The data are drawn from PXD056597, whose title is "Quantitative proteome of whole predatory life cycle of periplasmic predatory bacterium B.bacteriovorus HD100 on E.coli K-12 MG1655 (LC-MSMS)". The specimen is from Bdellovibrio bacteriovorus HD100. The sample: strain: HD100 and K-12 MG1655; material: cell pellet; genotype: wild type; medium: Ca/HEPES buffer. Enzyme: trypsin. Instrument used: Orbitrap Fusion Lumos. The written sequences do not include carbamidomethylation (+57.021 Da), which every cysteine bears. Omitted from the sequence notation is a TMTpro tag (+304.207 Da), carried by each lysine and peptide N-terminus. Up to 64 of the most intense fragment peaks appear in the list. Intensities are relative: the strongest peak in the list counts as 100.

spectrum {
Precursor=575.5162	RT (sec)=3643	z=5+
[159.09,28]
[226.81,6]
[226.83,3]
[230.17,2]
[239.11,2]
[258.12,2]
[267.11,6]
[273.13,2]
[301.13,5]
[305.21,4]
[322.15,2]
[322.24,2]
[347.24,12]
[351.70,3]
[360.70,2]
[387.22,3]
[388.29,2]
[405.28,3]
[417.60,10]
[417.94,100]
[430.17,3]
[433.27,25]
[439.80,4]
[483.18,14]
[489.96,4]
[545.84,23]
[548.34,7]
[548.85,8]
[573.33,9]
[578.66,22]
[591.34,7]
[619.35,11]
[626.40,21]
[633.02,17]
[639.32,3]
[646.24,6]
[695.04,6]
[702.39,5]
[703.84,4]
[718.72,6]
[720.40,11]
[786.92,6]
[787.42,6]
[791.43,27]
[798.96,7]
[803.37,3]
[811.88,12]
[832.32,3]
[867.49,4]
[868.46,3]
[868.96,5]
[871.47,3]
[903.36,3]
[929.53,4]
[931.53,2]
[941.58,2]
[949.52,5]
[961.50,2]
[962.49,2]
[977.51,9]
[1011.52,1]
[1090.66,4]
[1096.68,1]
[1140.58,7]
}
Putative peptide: QWTAWYHETDPDKKR
Estimated confidence: 99%
Formula: C113[13C]21H200N28[15N]6O35; Calculated monoisotopic mass: 2872.5442 Da; Mass error: +0.1 ppm; Protein's organism: Bdellovibrio bacteriovorus; Precursor neutral mass: 2872.545 Da; Residues the ladder does not order: T9-D10, P11-D12, K13-R15
Assignments: y3^3 = 347.24, y5^2 = 626.40, y5^3 = 417.94, y7^3 = 489.96, y8^2 = 798.96, y9^2 = 867.49, y9^3 = 578.66, y10^3 = 633.02, y11^3 = 695.04, y12^3 = 718.72, b1 = 433.27, b2 = 619.35, b3 = 720.40, b4 = 791.43, b5 = 977.51, b6 = 1140.58, b7^2 = 639.32, b8^2 = 703.84, b10^2 = 811.88, b3-H2O = 702.39, b10-NH3^2 = 803.37, a1 = 405.28, a5 = 949.52, internal-HE-CO = 239.11, internal-AW = 258.12, internal-HE = 267.11, internal-YH-CO = 273.13, internal-YH = 301.13, internal-YHE = 430.17, internal-HETD = 483.18, Imm-W = 159.09, cleaved tag = 305.21